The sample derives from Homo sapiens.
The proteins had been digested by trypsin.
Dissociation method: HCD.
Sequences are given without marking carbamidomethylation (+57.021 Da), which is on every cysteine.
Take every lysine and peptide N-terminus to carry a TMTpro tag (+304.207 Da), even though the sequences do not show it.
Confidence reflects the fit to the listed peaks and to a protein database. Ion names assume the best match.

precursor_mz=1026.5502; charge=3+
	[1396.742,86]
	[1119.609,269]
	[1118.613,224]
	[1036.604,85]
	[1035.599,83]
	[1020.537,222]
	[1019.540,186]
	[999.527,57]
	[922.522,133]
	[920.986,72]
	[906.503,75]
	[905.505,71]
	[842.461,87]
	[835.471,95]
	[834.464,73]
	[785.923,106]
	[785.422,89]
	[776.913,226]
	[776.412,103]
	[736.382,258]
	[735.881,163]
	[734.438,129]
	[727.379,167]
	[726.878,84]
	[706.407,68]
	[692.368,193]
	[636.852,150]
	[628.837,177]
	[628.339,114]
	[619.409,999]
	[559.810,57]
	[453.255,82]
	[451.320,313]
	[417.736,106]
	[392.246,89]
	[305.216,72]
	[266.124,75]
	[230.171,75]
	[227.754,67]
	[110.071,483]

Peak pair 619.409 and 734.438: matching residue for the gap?
It works out to 115.029, which fits aspartate (D) (residue mass 115.027).

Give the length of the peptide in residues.
The peptide is 23 residues long.

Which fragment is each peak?
110.071,H immonium
266.124,int. HQ
305.216,cleaved tag
392.246,b1
451.320,y1
619.409,y3
628.339,b9²⁺
692.368,b10²⁺
706.407,b4
726.878,b11-H2O²⁺
734.438,y4
735.881,b11²⁺
736.382,b11²⁺ 13C
776.412,b12-H2O²⁺
776.913,b12-NH3²⁺
785.422,b12²⁺
785.923,b12²⁺ 13C
834.464,b5
905.505,b6
906.503,b6 13C
922.522,y6
1019.540,b7
1020.537,b7 13C
1035.599,y7
1036.604,y7 13C
1118.613,b8
1119.609,b8 13C

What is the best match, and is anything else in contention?
SISNQANVHQSVISSWLSTDPAK
Certainty: 0.99